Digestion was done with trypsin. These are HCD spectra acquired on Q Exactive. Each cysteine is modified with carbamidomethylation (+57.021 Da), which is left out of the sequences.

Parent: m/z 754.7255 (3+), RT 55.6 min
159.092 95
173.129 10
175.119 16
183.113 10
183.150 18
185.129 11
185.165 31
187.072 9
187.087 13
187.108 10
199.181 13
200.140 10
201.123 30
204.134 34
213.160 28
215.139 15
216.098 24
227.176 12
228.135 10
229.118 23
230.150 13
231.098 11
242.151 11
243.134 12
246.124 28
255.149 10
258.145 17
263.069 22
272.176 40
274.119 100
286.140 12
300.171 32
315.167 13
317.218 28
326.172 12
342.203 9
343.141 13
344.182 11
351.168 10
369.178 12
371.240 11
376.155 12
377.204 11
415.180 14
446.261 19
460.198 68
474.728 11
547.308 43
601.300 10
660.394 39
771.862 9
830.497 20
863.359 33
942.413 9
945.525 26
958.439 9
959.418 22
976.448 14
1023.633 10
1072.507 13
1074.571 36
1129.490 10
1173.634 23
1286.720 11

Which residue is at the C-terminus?
It is lysine (K).

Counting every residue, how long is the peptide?
It contains 21 residues.

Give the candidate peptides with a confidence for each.
TNTNGIM[Oxidation]DILVEDGIITEIGK
Match probability: 99%

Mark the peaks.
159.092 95 none
173.129 10 none
175.119 16 none
183.113 10 none
183.150 18 none
185.129 11 none
185.165 31 none
187.072 9 none
187.087 13 none
187.108 10 y2-NH3
199.181 13 none
200.140 10 none
201.123 30 none
204.134 34 y2
213.160 28 none
215.139 15 none
216.098 24 b2
227.176 12 none
228.135 10 none
229.118 23 none
230.150 13 none
231.098 11 none
242.151 11 none
243.134 12 none
246.124 28 none
255.149 10 none
258.145 17 none
263.069 22 none
272.176 40 none
274.119 100 none
286.140 12 internal DGI
300.171 32 none
315.167 13 none
317.218 28 y3
326.172 12 internal ITE-H2O
342.203 9 internal DIL
343.141 13 none
344.182 11 internal ITE
351.168 10 none
369.178 12 none
371.240 11 none
376.155 12 internal IM[Oxidation]D
377.204 11 none
415.180 14 internal EDGI
446.261 19 y4
460.198 68 none
474.728 11 none
547.308 43 y5
601.300 10 b6
660.394 39 y6
771.862 9 none
830.497 20 y8
863.359 33 b8
942.413 9 none
945.525 26 y9
958.439 9 b9-H2O
959.418 22 b9-NH3
976.448 14 b9
1023.633 10 none
1072.507 13 b10-NH3
1074.571 36 y10
1129.490 10 none
1173.634 23 y11
1286.720 11 y12

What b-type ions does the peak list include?
b2, b6, b8 and b9.

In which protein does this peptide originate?
Dihydroorotase (pyrC, A3DE07, Acetivibrio thermocellus), residues 13 to 33.

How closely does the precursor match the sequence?
Calculated m/z: 754.7226; error: +3.8 ppm.